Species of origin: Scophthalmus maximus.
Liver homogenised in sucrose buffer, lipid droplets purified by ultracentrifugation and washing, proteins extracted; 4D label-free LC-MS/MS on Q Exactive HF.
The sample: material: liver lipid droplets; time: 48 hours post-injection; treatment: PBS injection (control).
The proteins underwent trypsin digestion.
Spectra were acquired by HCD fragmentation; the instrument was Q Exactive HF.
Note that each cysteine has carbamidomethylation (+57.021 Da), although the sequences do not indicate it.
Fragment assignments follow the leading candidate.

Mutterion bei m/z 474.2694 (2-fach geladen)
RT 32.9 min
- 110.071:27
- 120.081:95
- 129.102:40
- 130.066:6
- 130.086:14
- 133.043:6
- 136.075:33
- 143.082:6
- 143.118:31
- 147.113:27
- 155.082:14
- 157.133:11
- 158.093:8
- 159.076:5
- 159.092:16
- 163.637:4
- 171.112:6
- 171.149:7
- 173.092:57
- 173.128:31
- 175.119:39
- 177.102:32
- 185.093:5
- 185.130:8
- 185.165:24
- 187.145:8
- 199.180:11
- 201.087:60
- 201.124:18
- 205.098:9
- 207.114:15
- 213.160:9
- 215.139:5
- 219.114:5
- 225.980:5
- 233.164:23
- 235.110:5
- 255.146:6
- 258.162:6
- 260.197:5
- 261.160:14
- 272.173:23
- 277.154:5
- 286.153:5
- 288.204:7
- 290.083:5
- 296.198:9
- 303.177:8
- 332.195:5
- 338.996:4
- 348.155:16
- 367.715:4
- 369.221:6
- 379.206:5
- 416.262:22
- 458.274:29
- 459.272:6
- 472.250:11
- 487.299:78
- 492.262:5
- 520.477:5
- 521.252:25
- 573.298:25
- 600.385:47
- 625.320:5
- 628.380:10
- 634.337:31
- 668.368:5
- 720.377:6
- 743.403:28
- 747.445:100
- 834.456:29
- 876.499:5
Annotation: y1 (175.119), y2 (303.177), y3 (416.262), y4 (487.299), y5 (600.385), y6 (747.445), y7 (876.499), b2 (201.087), b3 (348.155), y1-NH3 (158.093), y2-NH3 (286.153), a2 (173.092), internal LA-CO (157.133), internal LA (185.130), internal FL-CO (233.164), internal FL (261.160), internal FLA (332.195), imm F (120.081)
Assignment: AEFLALQR
Estimated confidence: 99%
Elemental formula: C43H70N12O12
Error: +0.7 ppm
Cleavages seen: 7 of 7
Order not shown by the fragments: none